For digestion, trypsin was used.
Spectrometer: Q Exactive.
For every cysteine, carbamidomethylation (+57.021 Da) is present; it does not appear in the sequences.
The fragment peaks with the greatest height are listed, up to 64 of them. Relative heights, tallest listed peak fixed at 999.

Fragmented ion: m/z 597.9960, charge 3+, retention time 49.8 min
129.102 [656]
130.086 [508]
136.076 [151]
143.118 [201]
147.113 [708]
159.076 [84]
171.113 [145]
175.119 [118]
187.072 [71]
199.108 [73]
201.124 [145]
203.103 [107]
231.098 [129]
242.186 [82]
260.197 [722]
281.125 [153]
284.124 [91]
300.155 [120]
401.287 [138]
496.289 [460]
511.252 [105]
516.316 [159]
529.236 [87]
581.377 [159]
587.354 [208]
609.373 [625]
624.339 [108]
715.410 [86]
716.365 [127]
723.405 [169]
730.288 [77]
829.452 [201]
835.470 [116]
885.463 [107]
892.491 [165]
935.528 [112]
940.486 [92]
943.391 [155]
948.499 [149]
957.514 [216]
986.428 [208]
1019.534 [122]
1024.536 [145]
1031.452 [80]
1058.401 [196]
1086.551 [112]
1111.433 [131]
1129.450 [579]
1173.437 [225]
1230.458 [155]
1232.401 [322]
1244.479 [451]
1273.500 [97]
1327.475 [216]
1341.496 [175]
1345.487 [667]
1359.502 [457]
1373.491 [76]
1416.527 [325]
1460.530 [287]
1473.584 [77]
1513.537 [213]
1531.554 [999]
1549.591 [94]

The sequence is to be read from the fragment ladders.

The precursor's neutral mass is 1790.966 Da, given m/z 597.9960 and charge 3+.

We read the y series from the C-terminus, starting from water plus a proton (19.018):
y1 175.119: +156.101 = R
y3 401.287: +226.168 = a gap consistent with L/I + L/I
y4 516.316: +115.029 = D
y5 587.354: +71.038 = A
y6 715.410: +128.056 = Q
y7 829.452: +114.042 = N
y ion 957.514: +128.062 = possibly Q, or A + G (order not shown)
y ion 1086.551: +129.037 = E
Final y -> MH+: 705.42 = a stretch that the mass alone does not identify

b series, N-terminal residue first, counted from a proton (1.007):
b ion 496.289: +495.282 = a stretch that the mass alone does not identify
b ion 609.373: +113.084 = L/I
b ion 835.470: +226.097 = possibly E + P (order not shown)
b ion 892.491: +57.021 = G

Between the cleavages of b 609.373 and y 1086.551, by the precursor mass: 97.06 = P
Between the cleavages of b 892.491 and y 829.452, by the precursor mass: 71.04 = A

Together the steps give [495.282]LPEGANQAD[226.168]R, with each open stretch written as its mass. Read L as L or I.

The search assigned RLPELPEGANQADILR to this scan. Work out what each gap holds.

495.282: RLPE, 495.281 by calculation
226.168: IL, 226.168 by calculation
The whole peptide comes to 1790.964 Da, against 1790.966 measured.

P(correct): 99%
Fragment annotation:
175.119 y1+
401.287 y3+
516.316 y4+
587.354 y5+
715.410 y6+
829.452 y7+
957.514 y9+
1086.551 y10+
496.289 b4+
609.373 b5+
835.470 b7+
892.491 b8+
940.486 y9-NH3+
581.377 a5+